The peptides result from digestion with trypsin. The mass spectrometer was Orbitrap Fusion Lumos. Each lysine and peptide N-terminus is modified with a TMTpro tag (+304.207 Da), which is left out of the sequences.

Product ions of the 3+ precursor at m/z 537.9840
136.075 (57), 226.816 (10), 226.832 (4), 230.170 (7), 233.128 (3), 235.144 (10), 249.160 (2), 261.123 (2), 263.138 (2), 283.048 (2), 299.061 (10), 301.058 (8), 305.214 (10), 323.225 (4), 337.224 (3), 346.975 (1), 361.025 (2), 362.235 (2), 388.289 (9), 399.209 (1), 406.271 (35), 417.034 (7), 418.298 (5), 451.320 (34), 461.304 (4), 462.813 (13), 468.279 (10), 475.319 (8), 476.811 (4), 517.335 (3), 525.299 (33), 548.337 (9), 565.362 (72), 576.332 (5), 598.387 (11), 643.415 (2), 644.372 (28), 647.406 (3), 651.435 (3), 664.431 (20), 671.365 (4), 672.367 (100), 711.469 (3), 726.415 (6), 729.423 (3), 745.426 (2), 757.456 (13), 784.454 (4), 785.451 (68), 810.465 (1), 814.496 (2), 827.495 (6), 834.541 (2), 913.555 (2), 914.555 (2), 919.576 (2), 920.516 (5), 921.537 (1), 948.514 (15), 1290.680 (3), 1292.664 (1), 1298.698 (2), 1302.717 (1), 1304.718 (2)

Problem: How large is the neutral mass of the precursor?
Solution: The expression (m/z − 1.00728) × 3 evaluates to 1610.930 Da.

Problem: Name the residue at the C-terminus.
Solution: Lysine, i.e. K.

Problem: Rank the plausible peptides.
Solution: YGFIYVNK, confident

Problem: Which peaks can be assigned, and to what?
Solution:
672.37  b3
565.36  y2
785.45  b4
136.08  immonium Y
451.32  y1
525.30  b2
644.37  a3
664.43  y3
948.51  b5
757.46  a4
468.28  b1
235.14  int. YV-CO
305.21  cleaved tag
548.34  y2-NH3
827.50  y4
920.52  a5
647.41  y3-NH3
263.14  int. YV
810.47  y4-NH3